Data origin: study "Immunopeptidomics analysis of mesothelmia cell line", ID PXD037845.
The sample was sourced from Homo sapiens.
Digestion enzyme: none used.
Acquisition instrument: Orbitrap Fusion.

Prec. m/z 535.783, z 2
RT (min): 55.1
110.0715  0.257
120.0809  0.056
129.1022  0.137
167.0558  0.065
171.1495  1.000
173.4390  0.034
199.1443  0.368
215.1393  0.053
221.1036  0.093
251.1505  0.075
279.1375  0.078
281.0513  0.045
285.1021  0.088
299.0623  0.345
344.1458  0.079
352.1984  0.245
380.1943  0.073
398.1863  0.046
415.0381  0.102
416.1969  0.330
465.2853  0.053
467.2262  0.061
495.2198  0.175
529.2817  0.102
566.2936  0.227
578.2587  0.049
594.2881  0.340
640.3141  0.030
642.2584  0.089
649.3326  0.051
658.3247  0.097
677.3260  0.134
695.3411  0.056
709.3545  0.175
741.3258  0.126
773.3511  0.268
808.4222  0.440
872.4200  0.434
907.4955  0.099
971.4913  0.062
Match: VVVDELHM[Oxidation]I, probability 50%; alternatively VVVDELHM[Oxidation]L, probability 50%
I/L variants: identical fragment masses.
Assigned peaks under the best match:
a2: 171.1495
y7-CH4SO: 808.4222
y7: 872.4200
b2: 199.1443
y3: 416.1969
y6: 773.3511
H immonium: 110.0715
y3-CH4SO: 352.1984
int DELH: 495.2198
y6-CH4SO: 709.3545
y4: 529.2817
y8-CH4SO: 907.4955
y5: 658.3247
int HM[Oxidation]: 285.1021
int VDE: 344.1458
y2: 279.1375
int LH: 251.1505
int ELH: 380.1943
y8: 971.4913
y2-CH4SO: 215.1393
y4-CH4SO: 465.2853
y3-H2O: 398.1863
y5-H2O: 640.3141